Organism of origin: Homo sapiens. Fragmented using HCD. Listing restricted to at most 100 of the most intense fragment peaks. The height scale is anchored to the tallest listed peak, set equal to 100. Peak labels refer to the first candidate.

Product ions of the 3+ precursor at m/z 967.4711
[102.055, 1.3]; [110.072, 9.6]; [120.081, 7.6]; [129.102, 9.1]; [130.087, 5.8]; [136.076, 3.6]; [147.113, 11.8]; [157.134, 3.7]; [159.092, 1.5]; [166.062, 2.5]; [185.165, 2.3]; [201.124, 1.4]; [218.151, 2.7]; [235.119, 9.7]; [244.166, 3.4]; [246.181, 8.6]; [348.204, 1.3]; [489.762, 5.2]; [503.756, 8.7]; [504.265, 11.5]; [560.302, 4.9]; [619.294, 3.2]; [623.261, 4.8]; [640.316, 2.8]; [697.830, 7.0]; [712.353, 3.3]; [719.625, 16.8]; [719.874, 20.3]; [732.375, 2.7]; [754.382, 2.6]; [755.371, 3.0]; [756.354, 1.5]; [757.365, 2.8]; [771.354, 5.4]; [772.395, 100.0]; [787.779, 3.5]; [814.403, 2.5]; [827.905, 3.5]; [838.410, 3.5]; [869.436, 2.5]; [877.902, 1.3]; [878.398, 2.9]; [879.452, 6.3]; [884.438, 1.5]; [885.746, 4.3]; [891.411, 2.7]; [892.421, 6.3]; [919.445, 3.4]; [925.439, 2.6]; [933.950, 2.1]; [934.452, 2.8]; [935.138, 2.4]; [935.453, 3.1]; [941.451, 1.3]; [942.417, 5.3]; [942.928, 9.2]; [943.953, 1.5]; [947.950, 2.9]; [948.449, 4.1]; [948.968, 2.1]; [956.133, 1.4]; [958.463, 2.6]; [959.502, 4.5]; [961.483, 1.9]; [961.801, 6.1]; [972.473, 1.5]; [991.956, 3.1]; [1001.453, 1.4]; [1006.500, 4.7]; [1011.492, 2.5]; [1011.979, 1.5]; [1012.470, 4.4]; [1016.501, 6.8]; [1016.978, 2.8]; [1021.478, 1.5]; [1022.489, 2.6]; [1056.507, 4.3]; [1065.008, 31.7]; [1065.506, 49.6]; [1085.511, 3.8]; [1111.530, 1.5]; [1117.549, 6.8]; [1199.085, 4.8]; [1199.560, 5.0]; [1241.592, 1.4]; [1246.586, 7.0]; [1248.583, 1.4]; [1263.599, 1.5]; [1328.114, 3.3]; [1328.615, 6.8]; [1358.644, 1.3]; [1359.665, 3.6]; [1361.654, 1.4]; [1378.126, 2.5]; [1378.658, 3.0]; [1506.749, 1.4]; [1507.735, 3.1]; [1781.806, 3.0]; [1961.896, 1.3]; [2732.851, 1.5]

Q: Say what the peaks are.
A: 147.113 y1 +K, 246.181 y2 +V, 504.265 y4 +EE, 619.294 y5 +D, 732.375 y6 +L, 879.452 y7 +F, 1016.501 y8 +H, 1117.549 y9 +T, 1246.586 y10 +E, 1359.665 y11 +L, 1506.749 y12 +F, 1781.806 y14 +C(+57.02)D, 891.411 y14^2, 947.950 y15^2 +L, 1065.008 y17^2 +PH, 1358.644 y23^2, 772.395 b8, 869.436 b9 +P, 1006.500 b10 +H, 503.756 b10^2, 560.302 b11^2 +L, 640.316 b12^2 +C(+57.02), 697.830 b13^2 +D, 771.354 b14^2 +F, 827.905 b15^2 +L, 892.421 b16^2 +E, 1011.492 b18^2 +TH, 1199.085 b21^2 +FLD, 1263.599 b22^2 +E, 1328.114 b23^2 +E, 129.102 y1-18, 130.087 y1-17, 1056.507 y17-17^2, 754.382 b8-18, 755.371 b8-17, 933.950 b17-18^2, 934.452 b17-17^2, 157.134 a2, 961.483 precursor-18^3, 961.801 precursor-17^3, 235.119 int. PH, 348.204 int. PHL, 623.261 int. PHLC(+57.02)D, 102.055 imm E, 110.072 imm H, 120.081 imm F, 948.449 y15^2 13C, 1065.506 y17^2 13C, 1328.615 b23^2 13C

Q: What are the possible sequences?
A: ALGSARTDPHLC(+57.02)DFLETHFLDEEVK, probability 99%

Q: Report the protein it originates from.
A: Ferritin light chain (FTL, P02792), residues 116 to 140.